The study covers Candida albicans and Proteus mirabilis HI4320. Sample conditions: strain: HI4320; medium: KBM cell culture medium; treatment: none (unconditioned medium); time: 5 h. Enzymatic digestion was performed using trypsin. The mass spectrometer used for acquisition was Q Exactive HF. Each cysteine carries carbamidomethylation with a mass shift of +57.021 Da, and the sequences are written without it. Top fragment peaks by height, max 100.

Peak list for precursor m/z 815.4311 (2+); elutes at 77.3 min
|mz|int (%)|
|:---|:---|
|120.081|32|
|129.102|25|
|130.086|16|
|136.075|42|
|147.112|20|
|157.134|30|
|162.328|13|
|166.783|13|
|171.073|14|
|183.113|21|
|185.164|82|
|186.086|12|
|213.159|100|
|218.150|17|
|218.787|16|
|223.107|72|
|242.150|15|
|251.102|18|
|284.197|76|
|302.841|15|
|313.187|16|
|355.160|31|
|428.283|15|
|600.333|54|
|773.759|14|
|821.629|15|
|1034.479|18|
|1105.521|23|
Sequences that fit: {"VIALQADMTSPEQVK": "90%"}
Molecular formula: C70H120N18O24S; Error: +2.0 ppm; Share of listed intensity explained: 57%; Cleavages seen: 6 of 14; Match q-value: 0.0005; From protein: Short-chain dehydrogenase (PMI1819, B4EZQ8); Location: 57-71; Species: Proteus mirabilis; Measured neutral mass: 1628.848 Da
Assigned peaks:
213.159  b2
185.164  a2
284.197  b3
600.333  y5
355.160  int. PEQ
129.102  y1-H2O
1105.521  y10
147.112  y1
1034.479  y9
130.086  y1-NH3
313.187  int. ALQ
242.150  int. LQ